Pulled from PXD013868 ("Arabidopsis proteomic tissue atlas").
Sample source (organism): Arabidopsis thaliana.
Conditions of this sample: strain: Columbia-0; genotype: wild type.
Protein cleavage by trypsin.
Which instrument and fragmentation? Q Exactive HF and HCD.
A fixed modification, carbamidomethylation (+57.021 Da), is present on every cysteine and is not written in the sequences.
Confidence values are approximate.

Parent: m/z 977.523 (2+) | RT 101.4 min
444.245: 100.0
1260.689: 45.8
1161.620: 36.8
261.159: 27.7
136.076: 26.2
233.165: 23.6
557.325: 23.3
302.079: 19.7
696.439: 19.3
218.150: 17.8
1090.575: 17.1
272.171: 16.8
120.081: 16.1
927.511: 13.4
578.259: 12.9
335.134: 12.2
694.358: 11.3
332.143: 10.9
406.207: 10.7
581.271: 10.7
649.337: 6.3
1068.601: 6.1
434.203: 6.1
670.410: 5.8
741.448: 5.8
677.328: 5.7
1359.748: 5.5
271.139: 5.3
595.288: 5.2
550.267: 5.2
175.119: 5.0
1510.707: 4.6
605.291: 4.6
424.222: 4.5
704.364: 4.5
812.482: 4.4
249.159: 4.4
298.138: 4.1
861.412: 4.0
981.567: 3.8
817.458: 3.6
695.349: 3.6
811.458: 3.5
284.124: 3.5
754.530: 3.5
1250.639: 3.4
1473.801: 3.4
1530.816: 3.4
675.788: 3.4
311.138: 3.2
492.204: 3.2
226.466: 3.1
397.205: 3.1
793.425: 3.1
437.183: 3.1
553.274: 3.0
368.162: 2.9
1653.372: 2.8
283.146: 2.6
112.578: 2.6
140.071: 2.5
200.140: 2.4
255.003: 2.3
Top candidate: IFYGNVVAYDAALLPEAK (confidence 99%)
Modified residues: none; Chemical formula: C93H140N20O26; Theoretical neutral mass: 1953.0248 Da; Share of listed intensity explained: 73%; Order not shown by the fragments: I1-F2, P15-E16, A17-K18
Assignments: 218.150 is y(2)+; 444.245 is y(4)+; 557.325 is y(5)+; 670.410 is y(6)+; 741.448 is y(7)+; 812.482 is y(8)+; 927.511 is y(9)+; 1090.575 is y(10)+; 1161.620 is y(11)+; 1260.689 is y(12)+; 1359.748 is y(13)+; 1473.801 is y(14)+; 1530.816 is y(15)+; 261.159 is b(2)+; 424.222 is b(3)+; 595.288 is b(5)+; 694.358 is b(6)+; 793.425 is b(7)+; 200.140 is y(2)-H2O+; 406.207 is b(3)-H2O+; 578.259 is b(5)-NH3+; 677.328 is b(6)-NH3+; 233.165 is a(2)+; 271.139 is int. GNV; 283.146 is int. FY-CO; 298.138 is int. PEA; 311.138 is int. FY; 335.134 is int. YGN; 368.162 is int. FYG; 434.203 is int. YGNV; 120.081 is immonium F; 136.076 is immonium Y